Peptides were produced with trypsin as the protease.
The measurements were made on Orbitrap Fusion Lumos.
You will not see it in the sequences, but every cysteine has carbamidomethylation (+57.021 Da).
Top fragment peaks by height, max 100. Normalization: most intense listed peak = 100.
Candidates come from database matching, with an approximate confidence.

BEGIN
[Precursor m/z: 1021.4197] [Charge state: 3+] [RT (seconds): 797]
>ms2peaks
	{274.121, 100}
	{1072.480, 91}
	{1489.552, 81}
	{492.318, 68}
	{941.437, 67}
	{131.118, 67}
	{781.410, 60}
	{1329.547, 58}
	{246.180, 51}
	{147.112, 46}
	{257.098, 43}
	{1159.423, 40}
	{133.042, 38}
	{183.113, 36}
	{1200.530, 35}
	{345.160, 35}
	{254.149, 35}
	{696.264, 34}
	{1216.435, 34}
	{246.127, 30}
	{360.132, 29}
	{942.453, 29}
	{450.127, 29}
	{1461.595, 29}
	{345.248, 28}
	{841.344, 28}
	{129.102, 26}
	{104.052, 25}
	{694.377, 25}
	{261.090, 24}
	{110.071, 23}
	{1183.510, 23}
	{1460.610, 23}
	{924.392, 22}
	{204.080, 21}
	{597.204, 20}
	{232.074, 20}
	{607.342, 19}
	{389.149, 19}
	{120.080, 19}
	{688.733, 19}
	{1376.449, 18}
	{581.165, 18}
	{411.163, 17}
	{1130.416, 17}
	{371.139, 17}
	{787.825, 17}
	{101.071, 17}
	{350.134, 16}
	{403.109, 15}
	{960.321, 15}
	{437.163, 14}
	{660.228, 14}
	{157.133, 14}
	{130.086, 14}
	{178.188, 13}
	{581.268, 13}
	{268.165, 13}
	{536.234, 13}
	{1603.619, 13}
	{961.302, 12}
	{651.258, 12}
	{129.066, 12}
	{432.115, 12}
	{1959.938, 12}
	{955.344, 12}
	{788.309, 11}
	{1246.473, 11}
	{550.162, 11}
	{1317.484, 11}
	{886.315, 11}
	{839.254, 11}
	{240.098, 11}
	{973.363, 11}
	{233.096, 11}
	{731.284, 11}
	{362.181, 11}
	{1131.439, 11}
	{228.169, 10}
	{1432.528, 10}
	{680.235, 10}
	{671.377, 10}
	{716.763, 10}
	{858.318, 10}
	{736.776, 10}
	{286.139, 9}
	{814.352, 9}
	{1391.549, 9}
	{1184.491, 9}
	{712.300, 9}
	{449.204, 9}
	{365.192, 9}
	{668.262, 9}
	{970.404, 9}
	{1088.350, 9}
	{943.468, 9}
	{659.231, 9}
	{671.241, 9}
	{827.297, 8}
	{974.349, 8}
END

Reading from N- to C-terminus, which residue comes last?
Lysine (K).

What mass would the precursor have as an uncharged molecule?
3061.237 Da, calculated as (m/z − 1.00728) × 3.

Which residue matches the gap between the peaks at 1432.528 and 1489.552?
A gap of 57.024 fits glycine (G), residue mass 57.021.

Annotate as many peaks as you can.
y1 at 147.112, y2 at 246.180, y3 at 345.248, y4 at 492.318, y5 at 607.342, y6 at 694.377, y7 at 781.410, y8 at 941.437, y9 at 1072.480, y10 at 1200.530, y12 at 1460.610, b2 at 274.121, b3 at 345.160, b9 at 1159.423, b10 at 1246.473, b11 at 1317.484, b12 at 1432.528, b12^2 at 716.763, b13 at 1489.552, y1-H2O at 129.102, y1-NH3 at 130.086, y2-H2O at 228.169, y10-NH3 at 1183.510, b13-NH3^2 at 736.776, a2 at 246.127, a9 at 1131.439, int(CA-CO) at 204.080, int(CA) at 232.074, int(EM-CO) at 233.096, int(EM) at 261.090, int(DGL) at 286.139, int(SDF) at 350.134, int(CAQ) at 360.132, int(MEQ-H2O) at 371.139, int(MEQ) at 389.149, int(HSAD) at 411.163, int(SSDF) at 437.163, int(SDFV) at 449.204, int(CSSD) at 450.127, int(CEME) at 550.162, imm(Q) at 101.071, imm(M) at 104.052, imm(H) at 110.071, imm(F) at 120.080, imm(C(cam)) at 133.042

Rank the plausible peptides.
ICAQCEMEHSADGLMEQMCSSDFVVK 99%